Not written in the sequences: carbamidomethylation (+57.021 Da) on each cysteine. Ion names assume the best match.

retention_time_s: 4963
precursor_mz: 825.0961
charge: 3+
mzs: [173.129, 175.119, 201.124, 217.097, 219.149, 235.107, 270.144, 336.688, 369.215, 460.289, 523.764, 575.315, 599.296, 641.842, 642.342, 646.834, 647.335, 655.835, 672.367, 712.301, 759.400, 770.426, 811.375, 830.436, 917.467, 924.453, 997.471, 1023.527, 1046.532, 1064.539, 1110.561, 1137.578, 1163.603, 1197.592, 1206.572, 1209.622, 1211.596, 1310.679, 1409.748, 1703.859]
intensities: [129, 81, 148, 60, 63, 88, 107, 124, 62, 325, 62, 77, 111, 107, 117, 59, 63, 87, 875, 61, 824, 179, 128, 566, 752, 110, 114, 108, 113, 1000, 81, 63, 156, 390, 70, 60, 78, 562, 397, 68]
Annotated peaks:
ion	m/z
y1 +R	175.119
y4 +ATI	460.289
y5 +D	575.315
y6 +P	672.367
y6^2	336.688
y7 +S	759.400
y8 +A	830.436
y9 +S	917.467
y10 +F	1064.539
y11 +V	1163.603
y16	1703.859
b2 +VT	201.124
b7	770.426
b11	1197.592
b11^2	599.296
b12 +L	1310.679
b12^2	655.835
b13 +V	1409.748
y10-18	1046.532
y10-18^2	523.764
b3-18	270.144
b4-18	369.215
b12-18^2	646.834
a2	173.129
internal-FS-18	217.097
internal-FS	235.107
b12-18^2 isotope	647.335
Possible peptides:
1) VTSVVFHPSQDLVFSASPDATIR 99%
Mods: none
Monoisotopic mass: 2472.2649 Da
Matched intensity: 87%
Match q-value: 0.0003
Neutral mass: 2472.266 Da
Order taken from the database: V1-T2, S3-H7, P8-D11, A20-I22

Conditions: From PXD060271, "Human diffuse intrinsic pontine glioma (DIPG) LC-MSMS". Sample origin: Homo sapiens. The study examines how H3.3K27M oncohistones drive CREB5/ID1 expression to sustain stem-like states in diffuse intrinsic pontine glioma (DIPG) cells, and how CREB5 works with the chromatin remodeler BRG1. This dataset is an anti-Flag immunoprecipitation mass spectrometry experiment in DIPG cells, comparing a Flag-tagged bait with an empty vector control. Proteins were cut into peptides with trypsin. Tandem mass spectra were obtained on Q Exactive HF by means of HCD fragmentation.